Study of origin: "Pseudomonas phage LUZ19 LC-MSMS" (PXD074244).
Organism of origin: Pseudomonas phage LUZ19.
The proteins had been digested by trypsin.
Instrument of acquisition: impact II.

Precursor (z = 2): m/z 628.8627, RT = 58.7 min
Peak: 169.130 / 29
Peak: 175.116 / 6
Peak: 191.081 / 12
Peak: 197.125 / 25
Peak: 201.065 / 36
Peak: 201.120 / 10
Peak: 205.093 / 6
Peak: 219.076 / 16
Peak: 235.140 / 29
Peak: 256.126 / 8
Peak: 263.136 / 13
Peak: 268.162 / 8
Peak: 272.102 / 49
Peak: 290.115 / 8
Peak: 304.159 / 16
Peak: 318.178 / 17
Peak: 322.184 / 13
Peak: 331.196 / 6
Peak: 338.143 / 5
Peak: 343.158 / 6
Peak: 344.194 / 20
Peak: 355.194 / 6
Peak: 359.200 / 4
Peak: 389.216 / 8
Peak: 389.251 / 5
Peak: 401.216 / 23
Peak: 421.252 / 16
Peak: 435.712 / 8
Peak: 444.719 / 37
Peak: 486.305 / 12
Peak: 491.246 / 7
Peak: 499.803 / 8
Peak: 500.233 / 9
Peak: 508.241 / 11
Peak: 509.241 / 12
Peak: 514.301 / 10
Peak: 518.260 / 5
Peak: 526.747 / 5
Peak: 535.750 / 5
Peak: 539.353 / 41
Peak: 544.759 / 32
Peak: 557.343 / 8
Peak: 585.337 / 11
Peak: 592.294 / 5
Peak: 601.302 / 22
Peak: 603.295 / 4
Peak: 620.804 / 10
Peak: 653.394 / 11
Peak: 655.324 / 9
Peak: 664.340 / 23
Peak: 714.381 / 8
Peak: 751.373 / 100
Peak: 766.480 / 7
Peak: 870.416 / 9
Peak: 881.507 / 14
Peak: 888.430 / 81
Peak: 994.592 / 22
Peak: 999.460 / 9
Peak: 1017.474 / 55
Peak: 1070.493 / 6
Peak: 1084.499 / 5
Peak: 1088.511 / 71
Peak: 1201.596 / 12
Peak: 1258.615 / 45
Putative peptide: YVLDINPPVVK
Conf.: 85%
Modifications: none
Calculated monoisotopic mass: 1255.7176 Da
Precursor error: -5.4 ppm
Matched intensity: 13%
Cleavages seen: 5 of 10
Protein match: Tail fibre protein (gp40, A9J7D0)
Protein positions: 274-284
Taxon: Pseudomonas phage
Neutral mass: 1255.711 Da
Order taken from the database: Y1-V2, P7-K11
Peak annotations: 539.353 y5; 235.140 a2; 994.592 y9; 881.507 y8; 263.136 b2; 653.394 y6; 491.246 b4; 766.480 y7